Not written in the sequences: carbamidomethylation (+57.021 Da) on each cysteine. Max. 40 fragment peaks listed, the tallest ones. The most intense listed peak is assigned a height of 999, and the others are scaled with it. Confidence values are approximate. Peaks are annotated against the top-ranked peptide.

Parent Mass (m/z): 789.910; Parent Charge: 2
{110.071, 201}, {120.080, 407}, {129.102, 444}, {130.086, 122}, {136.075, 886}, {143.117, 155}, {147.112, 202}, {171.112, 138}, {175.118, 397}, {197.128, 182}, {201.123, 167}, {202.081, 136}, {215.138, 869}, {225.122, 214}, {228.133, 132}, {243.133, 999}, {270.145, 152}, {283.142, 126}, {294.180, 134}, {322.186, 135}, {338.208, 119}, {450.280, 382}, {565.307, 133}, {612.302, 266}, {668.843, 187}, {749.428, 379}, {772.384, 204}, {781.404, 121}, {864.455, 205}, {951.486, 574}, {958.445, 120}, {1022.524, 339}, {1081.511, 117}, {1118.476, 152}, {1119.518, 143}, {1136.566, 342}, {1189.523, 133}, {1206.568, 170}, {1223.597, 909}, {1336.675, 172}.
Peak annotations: {"y1 +R": 175.118, "y2 +F": 322.186, "y3 +K": 450.280, "y4 +D": 565.307, "y6 +AL": 749.428, "y7 +D": 864.455, "y8 +S": 951.486, "y9 +A": 1022.524, "y10 +N": 1136.566, "y11 +S": 1223.597, "y11++": 612.302, "y12 +I": 1336.675, "y12++": 668.843, "b2 +EL": 243.133, "y11-NH3": 1206.568, "b2-H2O": 225.122, "b3-H2O": 338.208, "a2": 215.138, "internal IS": 201.123, "internal SN": 202.081, "immonium F": 120.080}
Suggested sequence: ELISNASDALDKFR
Match probability: 99%
Calculated monoisotopic mass: 1577.8049 Da
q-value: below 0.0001
Taxon: Phaeodactylum tricornutum
Measured neutral mass: 1577.805 Da
Residues whose order the peaks leave open: E1-L2, A9-L10

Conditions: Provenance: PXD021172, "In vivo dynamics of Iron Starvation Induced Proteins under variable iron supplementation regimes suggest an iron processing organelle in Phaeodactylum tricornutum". Source organism: Phaeodactylum tricornutum. The sample: material: cells. Proteolysis was carried out with trypsin. The instrument in this experiment was Q Exactive Plus.